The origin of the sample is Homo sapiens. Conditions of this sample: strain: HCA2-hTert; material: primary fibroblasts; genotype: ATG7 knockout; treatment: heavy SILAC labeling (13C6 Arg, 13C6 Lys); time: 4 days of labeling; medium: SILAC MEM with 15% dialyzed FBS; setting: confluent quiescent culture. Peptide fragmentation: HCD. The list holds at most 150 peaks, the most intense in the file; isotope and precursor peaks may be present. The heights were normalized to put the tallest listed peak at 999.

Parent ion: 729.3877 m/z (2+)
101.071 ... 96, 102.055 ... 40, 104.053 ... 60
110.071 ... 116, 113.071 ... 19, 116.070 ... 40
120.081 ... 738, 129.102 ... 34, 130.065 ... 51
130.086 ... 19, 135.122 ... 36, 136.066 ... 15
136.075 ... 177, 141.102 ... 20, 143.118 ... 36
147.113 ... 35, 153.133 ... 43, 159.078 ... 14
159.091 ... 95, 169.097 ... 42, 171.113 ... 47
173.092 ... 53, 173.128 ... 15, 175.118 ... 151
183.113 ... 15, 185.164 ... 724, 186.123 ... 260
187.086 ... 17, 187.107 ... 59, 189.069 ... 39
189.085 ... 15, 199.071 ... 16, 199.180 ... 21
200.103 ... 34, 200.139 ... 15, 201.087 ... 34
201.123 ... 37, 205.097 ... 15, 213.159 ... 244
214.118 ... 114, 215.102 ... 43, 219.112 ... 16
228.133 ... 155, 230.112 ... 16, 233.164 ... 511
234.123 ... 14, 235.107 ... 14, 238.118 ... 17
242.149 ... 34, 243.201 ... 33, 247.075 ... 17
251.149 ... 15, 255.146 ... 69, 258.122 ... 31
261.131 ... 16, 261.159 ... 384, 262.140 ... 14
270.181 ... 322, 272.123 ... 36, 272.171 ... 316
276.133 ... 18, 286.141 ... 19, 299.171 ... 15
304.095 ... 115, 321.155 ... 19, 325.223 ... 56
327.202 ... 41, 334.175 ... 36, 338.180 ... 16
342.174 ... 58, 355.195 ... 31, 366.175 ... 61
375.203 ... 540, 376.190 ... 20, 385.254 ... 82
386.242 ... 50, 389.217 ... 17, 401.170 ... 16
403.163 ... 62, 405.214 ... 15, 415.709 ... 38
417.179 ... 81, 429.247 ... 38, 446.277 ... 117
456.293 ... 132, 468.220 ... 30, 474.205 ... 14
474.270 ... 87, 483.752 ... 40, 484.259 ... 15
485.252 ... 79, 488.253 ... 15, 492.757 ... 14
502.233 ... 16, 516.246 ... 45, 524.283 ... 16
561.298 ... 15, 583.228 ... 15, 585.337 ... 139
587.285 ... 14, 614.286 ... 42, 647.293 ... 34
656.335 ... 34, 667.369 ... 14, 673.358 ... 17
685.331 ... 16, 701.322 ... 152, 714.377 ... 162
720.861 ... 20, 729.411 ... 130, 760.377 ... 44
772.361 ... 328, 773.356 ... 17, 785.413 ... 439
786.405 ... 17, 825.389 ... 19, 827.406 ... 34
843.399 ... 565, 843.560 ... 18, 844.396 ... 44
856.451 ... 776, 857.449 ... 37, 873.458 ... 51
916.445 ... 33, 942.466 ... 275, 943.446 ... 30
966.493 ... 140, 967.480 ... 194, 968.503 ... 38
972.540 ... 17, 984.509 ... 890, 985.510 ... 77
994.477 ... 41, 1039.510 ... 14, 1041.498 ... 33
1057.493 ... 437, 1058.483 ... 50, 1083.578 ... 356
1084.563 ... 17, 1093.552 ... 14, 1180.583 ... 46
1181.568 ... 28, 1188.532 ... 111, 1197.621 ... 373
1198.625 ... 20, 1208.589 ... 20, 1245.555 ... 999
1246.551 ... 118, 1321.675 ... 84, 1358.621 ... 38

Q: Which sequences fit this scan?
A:
* FLNVQAAEEALPR | 99%

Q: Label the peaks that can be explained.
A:
984.51,y9
856.45,y8
120.08,imm F
375.20,b3
233.16,a2
785.41,y7
261.16,b2
1197.62,y11
1083.58,y10
272.17,y2
186.12,int(NV-CO)
967.48,y9-NH3
714.38,y6
228.13,int(LN)
175.12,y1
966.49,y9-H2O
585.34,y5
456.29,y4
446.28,a4
214.12,int(NV)
101.07,imm Q
474.27,b4
385.25,y3
985.51,y9+i
255.15,y2-NH3
342.17,int(NVQ)
173.09,int(AE-CO)
1180.58,y11-NH3
327.20,int(LNV)
483.75,y9-H2O(2+)
102.06,imm E
857.45,y8+i
272.12,int(AAE)
201.09,int(AE)
656.34,b6-NH3
200.10,int(QA)
1198.63,y11+i
200.14,int(LN-CO)
299.17,int(VQA)
492.76,y9(2+)
Another precursor seems to contribute: VIGMDVAASEFYR [z=2] - b2 213.16, b3 270.18, y2 338.18, y3 485.25, b5 516.25, y5 701.32, y6 772.36, y7 843.40, y8 942.47, y9 1057.49, y10 1188.53, y11 1245.56